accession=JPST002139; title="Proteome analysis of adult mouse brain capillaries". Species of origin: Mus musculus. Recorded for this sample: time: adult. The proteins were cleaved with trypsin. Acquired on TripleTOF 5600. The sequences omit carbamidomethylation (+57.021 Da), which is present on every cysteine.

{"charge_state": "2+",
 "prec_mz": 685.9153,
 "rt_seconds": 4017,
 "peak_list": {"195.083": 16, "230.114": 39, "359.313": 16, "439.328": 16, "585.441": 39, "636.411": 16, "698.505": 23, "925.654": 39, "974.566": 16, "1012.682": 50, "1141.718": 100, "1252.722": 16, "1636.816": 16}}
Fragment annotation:
* 585.441 = y5
* 698.505 = y6 +L
* 925.654 = y8 +NL
* 1012.682 = y9 +S
* 1141.718 = y10 +E
* 230.114 = b2 +TQ
* 439.328 = int(LLLV)
Peptide candidates:
- TQESNLLLLLVK, high, 90%
Mods: none
Mass error: -1.5 ppm
Intensity explained: 77%
Order taken from the database: T1-Q2, N5-L6, L8-K12